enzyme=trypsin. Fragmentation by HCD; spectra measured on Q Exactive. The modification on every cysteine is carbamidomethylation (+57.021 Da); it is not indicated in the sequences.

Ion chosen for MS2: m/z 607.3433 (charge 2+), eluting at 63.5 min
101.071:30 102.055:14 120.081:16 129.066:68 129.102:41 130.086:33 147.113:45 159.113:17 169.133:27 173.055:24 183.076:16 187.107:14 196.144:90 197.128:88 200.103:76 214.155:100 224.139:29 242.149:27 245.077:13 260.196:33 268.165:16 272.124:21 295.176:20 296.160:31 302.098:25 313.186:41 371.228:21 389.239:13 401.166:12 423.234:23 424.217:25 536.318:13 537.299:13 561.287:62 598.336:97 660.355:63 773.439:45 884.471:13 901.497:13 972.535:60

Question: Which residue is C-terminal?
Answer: Lysine (K).

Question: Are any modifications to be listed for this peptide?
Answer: The answer is no.

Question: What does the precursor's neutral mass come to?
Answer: The neutral mass is 1212.672 Da, from (m/z − 1.00728) × 2.

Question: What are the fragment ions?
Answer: a1 = 101.071, immonium E = 102.055, y1-H2O = 129.102, y1-NH3 = 130.086, y1 = 147.113, GD internal = 173.055, AQ internal = 200.103, a2 = 214.155, b2-H2O = 224.139, b2 = 242.149, DE internal = 245.077, y2 = 260.196, VGD internal = 272.124, b3-H2O = 295.176, b3-NH3 = 296.160, GDE internal = 302.098, b3 = 313.186, y3-H2O = 371.228, y3 = 389.239, VGDE internal = 401.166, b4-H2O = 423.234, b4-NH3 = 424.217, b5-H2O = 536.318, b5-NH3 = 537.299, y5 = 561.287, precursor-H2O²⁺ = 598.336, y6 = 660.355, y7 = 773.439, y8-NH3 = 884.471, y8 = 901.497, y9 = 972.535

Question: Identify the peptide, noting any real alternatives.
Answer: QIAQIVGDELK (confidence 0.99)

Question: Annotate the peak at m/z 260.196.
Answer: You are looking at y2 at m/z 260.196, which corresponds to the last 2 residues (LK), charge 1+.

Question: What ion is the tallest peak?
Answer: The ion a2 accounts for m/z 214.155: the first 2 residues (QI), charge 1+, minus CO.